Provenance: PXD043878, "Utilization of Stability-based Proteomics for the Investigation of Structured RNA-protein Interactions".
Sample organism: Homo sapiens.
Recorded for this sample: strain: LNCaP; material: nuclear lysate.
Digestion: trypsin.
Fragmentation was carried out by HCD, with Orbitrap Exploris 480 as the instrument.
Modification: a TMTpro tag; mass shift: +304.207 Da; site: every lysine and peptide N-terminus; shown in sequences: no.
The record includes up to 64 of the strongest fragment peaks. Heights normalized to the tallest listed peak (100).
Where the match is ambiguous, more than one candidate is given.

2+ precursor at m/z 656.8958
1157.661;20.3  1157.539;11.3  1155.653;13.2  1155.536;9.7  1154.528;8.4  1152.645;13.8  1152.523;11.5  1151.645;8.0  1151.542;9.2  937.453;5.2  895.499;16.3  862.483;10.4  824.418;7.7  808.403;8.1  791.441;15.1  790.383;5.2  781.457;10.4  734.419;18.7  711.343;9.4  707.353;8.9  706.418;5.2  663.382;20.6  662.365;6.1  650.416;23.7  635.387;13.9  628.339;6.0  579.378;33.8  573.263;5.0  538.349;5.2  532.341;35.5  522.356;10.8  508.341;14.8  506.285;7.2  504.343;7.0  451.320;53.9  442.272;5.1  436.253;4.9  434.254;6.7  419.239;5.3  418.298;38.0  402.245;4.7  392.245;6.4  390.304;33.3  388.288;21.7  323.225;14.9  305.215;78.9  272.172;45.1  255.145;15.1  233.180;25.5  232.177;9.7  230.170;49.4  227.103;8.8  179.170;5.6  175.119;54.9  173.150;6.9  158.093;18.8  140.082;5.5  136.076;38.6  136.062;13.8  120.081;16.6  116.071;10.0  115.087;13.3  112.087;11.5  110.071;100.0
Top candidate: INMAGAK (0.95)
Formula: C45[13C]14H103N11[15N]4O15S | Calculated mass: 1311.7830 Da | Explained intensity: 37% | Cleavages seen: 6 of 6 | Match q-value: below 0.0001 | Neutral mass: 1311.777 Da
Explained peaks: {"intact tag": 305.22, "a1": 390.30, "b1": 418.30, "y1": 451.32, "a2": 504.34, "y2": 522.36, "b2": 532.34, "y3": 579.38, "a3": 635.39, "y4": 650.42, "b3": 663.38, "b4": 734.42, "y5": 781.46, "b5": 791.44, "b6": 862.48, "y6": 895.50}